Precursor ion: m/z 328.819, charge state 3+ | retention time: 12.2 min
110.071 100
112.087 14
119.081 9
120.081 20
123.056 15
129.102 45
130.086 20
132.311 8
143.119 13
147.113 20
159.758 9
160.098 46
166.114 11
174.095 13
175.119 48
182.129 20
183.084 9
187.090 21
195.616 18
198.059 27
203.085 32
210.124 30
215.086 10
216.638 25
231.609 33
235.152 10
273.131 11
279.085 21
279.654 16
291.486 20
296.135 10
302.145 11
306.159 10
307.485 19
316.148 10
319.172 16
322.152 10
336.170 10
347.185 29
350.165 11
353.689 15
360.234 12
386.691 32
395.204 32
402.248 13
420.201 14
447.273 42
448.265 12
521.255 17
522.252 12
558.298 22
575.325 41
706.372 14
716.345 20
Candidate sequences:
1) M[Oxidation]MMQSGRK | 0.70
2) MM[Oxidation]MQSGRK | 0.30
Precursor neutral mass: 983.435 Da
Fragment assignments (first sequence): 112.087 -> imm. R-NH3, 129.102 -> y1-H2O, 130.086 -> y1-NH3, 147.113 -> y1, 215.086 -> b2-CH4SO, 279.085 -> b2, 279.654 -> y5-NH3²⁺, 353.689 -> y6²⁺, 360.234 -> y3, 447.273 -> y4, 558.298 -> y5-NH3, 575.325 -> y5, 706.372 -> y6

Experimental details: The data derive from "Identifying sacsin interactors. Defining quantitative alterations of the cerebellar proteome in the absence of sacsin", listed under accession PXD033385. Species in the dataset: Homo sapiens and Mus musculus. Sample conditions: strain: C57BL/6; material: cerebellum; genotype: Sacs knockout; extract: whole tissue lysate (8 M urea); method: Orbitrap Exploris 480. The protein sample was treated with trypsin for digestion. The experiment used HCD for fragmentation.